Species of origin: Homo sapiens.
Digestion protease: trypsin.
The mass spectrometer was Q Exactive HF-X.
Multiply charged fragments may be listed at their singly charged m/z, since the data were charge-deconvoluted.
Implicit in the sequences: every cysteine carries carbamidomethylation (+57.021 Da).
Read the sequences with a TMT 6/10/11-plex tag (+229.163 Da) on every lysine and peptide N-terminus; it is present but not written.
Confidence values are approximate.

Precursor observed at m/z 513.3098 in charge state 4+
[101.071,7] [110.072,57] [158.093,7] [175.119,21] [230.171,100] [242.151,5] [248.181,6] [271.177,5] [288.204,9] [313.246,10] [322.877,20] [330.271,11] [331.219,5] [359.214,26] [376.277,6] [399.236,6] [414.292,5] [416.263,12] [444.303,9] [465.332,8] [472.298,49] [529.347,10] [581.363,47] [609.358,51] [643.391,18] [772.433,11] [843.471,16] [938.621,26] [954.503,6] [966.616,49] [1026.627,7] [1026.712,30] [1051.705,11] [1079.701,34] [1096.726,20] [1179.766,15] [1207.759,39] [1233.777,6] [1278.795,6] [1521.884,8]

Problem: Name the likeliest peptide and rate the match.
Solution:
* EIHKLQAENLQLR: very high

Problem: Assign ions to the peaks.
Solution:
* 101.071 = Imm-Q
* 110.072 = Imm-H
* 158.093 = y1-NH3
* 175.119 = y1
* 230.171 = whole tag
* 242.151 = internal LQ
* 271.177 = y2-NH3
* 288.204 = y2
* 322.877 = b4+++
* 331.219 = a1
* 359.214 = b1
* 399.236 = y3-NH3
* 416.263 = y3
* 444.303 = a2
* 472.298 = b2
* 529.347 = y4
* 581.363 = a3
* 609.358 = b3
* 643.391 = y5
* 772.433 = y6
* 843.471 = y7
* 938.621 = a4
* 954.503 = y8-NH3
* 966.616 = b4
* 1051.705 = a5
* 1079.701 = b5
* 1179.766 = a6
* 1207.759 = b6
* 1278.795 = b7
* 1521.884 = b9

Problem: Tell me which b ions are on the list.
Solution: b1, b2, b3, b4, b5, b6, b7 and b9.